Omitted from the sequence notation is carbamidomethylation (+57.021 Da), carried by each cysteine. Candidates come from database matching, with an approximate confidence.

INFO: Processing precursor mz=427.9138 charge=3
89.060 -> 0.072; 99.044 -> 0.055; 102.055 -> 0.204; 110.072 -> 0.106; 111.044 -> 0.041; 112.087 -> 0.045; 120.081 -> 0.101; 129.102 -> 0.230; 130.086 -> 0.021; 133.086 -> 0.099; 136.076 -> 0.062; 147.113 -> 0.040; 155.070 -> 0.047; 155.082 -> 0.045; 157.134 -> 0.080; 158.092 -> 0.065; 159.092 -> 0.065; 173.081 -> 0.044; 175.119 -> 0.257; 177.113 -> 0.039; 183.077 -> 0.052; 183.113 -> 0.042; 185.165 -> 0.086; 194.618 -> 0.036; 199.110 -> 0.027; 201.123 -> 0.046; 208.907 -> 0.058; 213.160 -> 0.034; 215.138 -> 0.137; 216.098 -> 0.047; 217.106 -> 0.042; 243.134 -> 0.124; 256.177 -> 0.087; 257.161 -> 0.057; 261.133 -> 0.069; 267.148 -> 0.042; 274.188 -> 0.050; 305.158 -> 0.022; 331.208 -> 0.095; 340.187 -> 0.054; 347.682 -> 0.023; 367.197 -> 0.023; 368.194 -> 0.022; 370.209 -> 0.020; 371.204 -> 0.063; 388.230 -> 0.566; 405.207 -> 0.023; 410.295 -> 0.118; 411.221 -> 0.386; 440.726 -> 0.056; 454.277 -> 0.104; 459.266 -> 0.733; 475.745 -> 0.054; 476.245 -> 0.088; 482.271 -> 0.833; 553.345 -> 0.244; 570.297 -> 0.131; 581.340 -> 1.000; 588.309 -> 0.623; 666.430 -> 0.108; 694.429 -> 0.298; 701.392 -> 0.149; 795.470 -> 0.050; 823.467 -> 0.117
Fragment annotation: y1 +R = 175.119, y2 +V = 274.188, y3 +G = 331.208, y4 +G = 388.230, y4 2+ = 194.618, y5 +A = 459.266, y6 +E = 588.309, y7 +L = 701.392, b2 +RV = 256.177, b4 +PE = 482.271, b5 +V = 581.340, b6 +L = 694.429, b7 +E = 823.467, y1-NH3 = 158.092, y2-NH3 = 257.161, y4-NH3 = 371.204, y6-H2O = 570.297, b2-NH3 2+ = 120.081, a4 = 454.277, a5 = 553.345, a6 = 666.430, a7 = 795.470, int VL-CO = 185.165, int VL = 213.160, int LE-CO = 215.138, int LE = 243.134, E immonium = 102.055, R-NH3 immonium = 112.087
Possible identities:
* RVPEVLEAGGVR | 99%
Modified residues: none
Elemental formula: C55H96N18O17
Share of listed intensity explained: 73%
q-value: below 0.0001
Neutral mass: 1280.720 Da
Stretches of unproven order: R1-V2, P3-E4

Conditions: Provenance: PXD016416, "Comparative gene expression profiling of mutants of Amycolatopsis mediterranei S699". Sample organism: Amycolatopsis mediterranei S699. Experimental condition: material: cells. The sample was digested using trypsin. Spectrometer: Q Exactive.